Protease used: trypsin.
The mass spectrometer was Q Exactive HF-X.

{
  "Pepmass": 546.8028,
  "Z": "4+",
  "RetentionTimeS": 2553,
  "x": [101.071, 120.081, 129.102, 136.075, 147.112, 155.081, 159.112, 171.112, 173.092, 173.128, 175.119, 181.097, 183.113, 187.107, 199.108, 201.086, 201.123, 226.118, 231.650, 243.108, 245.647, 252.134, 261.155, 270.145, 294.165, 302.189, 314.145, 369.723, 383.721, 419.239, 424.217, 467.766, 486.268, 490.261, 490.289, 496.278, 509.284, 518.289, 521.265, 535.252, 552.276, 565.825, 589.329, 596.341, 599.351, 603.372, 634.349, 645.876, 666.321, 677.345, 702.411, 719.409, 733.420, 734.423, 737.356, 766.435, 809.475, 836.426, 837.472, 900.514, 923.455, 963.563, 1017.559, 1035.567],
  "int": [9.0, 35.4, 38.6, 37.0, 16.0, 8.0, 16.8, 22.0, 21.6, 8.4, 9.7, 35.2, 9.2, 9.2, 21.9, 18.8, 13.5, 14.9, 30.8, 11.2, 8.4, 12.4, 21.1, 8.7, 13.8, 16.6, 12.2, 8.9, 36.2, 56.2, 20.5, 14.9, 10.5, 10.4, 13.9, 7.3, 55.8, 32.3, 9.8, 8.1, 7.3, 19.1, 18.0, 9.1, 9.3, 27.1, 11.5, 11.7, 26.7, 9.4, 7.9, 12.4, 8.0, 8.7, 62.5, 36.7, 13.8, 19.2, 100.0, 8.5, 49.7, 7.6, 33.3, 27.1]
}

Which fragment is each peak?
101.071	immonium Q
129.102	y1-H2O
136.075	immonium Y
147.112	y1
171.112	VA internal
173.128	LS-CO internal
181.097	PT-H2O internal
183.113	LS-H2O internal
187.107	b3-H2O²⁺
199.108	PT internal
201.123	LS internal
243.108	NQ internal
245.647	b4²⁺
252.134	APT-H2O internal
261.155	y2
270.145	APT internal
294.165	b2
302.189	b5²⁺
314.145	ANQ internal
383.721	b6²⁺
419.239	b7²⁺
424.217	y3
467.766	b8²⁺
490.289	b4
509.284	b9-H2O²⁺
518.289	b9²⁺
535.252	y4-NH3
552.276	y4
565.825	b10-H2O²⁺
603.372	b5
666.321	y5
737.356	y6
766.435	b6
809.475	a7
836.426	y7
837.472	b7
923.455	y8
1017.559	b9-H2O
1035.567	b9

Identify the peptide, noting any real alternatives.
- RHPVLYAPTILSVANQYNK | firm, 99%